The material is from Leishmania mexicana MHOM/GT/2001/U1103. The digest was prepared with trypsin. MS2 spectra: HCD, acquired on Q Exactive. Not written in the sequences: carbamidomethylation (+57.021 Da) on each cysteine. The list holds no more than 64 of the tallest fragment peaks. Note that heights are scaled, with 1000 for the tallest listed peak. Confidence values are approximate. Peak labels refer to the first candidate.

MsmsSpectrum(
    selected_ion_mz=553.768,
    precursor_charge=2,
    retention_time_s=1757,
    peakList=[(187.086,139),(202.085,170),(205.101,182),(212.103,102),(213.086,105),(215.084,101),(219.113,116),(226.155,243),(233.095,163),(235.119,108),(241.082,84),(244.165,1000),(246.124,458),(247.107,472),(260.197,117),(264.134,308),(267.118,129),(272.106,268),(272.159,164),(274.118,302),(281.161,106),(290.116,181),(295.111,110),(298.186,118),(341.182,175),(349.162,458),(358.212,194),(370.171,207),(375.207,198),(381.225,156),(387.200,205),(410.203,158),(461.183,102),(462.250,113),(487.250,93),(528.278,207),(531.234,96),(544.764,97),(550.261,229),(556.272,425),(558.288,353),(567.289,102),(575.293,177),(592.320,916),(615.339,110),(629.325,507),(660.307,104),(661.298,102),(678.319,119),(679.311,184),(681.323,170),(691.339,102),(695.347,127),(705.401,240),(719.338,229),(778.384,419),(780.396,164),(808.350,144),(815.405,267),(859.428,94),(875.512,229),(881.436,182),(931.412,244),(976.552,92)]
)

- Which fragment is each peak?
  244.165 y2+ +PK | 358.212 y3+ +N | 487.250 y4+ +E | 558.288 y5+ +A | 629.325 y6+ +A | 815.405 y7+ +W | 226.155 y2-H2O+ | 341.182 y3-NH3+ | 274.118 b2-H2O+ | 461.183 b3-NH3+ | 531.234 b4-H2O+ | 264.134 a2+ | 544.764 p-H2O++

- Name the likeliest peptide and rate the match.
    QYWAAENPK [very strong, 99%]
Probable co-eluting peptide: MTGLIPNHPK, charge 2, m/z 554.30; its peaks: 233.095 b2+ | 290.116 b3+ | 381.225 y3+ | 592.320 y5+ | 705.401 y6+ | 875.512 y8+ | 976.552 y9+